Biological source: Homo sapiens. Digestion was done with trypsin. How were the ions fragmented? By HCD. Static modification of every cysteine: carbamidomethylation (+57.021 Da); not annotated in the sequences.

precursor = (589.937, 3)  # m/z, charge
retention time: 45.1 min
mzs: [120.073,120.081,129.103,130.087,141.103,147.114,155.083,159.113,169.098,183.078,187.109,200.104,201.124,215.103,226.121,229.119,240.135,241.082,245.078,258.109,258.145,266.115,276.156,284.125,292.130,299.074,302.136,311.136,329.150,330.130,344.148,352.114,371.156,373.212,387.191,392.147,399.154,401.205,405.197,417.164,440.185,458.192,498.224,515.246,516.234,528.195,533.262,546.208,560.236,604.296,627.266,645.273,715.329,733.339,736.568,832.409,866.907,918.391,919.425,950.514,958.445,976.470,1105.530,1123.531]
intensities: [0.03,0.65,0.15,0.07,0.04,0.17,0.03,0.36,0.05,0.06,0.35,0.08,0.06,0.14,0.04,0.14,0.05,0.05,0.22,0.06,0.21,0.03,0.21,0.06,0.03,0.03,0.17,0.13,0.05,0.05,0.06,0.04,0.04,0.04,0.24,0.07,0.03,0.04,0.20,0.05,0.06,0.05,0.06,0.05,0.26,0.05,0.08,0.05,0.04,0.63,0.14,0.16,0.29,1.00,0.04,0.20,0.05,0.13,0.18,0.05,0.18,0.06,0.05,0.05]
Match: VSDVDEFGSVEAQEEK
Reliability: almost certain
Elemental formula: C74H114N18O32 | Theoretical neutral mass: 1766.7847 Da | Organism: Homo sapiens | Measured neutral mass: 1766.789 Da
Fragment matches: y6 733.339; Imm-F 120.081; y5 604.296; a2 159.113; b2 187.109; y6-H2O 715.329; b5 516.234; y3-H2O 387.191; int(DE) 245.078; y2-H2O 258.145; y2 276.156; y7 832.409; y3 405.197; y9-H2O 958.445; y1 147.114; b3 302.136; b6 645.273; y1-H2O 129.103; int(DV) 215.103; b6-H2O 627.266; int(VE) 229.119; b9-H2O 918.391; int(AQ) 200.104; y4 533.262; y1-NH3 130.087; int(DEF) 392.147; int(VDE) 344.148; int(QE) 258.109; int(VE-CO) 201.124; b3-H2O 284.125; b5-H2O 498.224; y9 976.470; int(SDVD) 417.164; y10 1123.531; b2-H2O 169.098; int(EAQE) 458.192; int(DVD) 330.130; y4-H2O 515.246; y10-H2O 1105.530; b4 401.205; a4 373.212; int(FGS) 292.130